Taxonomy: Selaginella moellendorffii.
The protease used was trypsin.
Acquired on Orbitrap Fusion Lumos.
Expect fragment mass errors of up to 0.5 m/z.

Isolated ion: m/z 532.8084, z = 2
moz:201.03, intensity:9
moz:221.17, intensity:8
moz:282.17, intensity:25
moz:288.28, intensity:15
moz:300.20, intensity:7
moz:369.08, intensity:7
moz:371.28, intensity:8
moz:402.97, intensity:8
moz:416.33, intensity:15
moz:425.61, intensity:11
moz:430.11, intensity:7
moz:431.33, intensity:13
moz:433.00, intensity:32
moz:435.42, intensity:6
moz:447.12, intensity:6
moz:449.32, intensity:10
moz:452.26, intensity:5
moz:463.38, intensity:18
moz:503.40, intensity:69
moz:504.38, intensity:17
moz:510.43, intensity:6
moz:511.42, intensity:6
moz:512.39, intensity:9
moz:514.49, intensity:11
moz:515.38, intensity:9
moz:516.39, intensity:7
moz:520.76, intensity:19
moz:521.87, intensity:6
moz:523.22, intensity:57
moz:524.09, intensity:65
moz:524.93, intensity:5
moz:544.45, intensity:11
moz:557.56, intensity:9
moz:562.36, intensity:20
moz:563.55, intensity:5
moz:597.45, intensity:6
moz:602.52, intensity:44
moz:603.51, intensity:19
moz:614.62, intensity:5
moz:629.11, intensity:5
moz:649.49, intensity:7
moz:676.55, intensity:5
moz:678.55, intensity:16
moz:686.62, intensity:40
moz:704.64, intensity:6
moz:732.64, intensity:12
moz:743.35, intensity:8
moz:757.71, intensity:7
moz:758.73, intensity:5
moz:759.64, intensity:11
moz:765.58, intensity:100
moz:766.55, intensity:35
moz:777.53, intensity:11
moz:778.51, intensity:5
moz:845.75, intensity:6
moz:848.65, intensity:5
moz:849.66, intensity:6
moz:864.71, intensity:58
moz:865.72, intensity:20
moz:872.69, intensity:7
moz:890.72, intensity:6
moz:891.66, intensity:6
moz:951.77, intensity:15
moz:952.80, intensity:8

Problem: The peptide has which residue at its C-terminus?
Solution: The residue is arginine (R).

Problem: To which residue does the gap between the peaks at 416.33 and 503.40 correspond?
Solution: The distance between the peaks is 87.07, which fits the residue mass of serine (S), 87.03.

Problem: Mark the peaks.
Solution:
mz,ion
288.28,y2
300.20,b3
416.33,y3
433.00,y7²⁺
435.42,a4
463.38,b4
503.40,y4
504.38,y4+i
524.09,parent-H2O²⁺
544.45,b5-H2O
562.36,b5
563.55,b5+i
602.52,y5
603.51,y5+i
649.49,b6
765.58,y6
766.55,y6+i
777.53,b7
778.51,b7+i
864.71,y7
865.72,y7+i
872.69,b8-H2O
890.72,b8
951.77,y8
952.80,y8+i

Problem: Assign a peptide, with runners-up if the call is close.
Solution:
* ISVYVSQLR (confident)

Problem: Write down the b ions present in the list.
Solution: b3, b4, b5, b6, b7 and b8.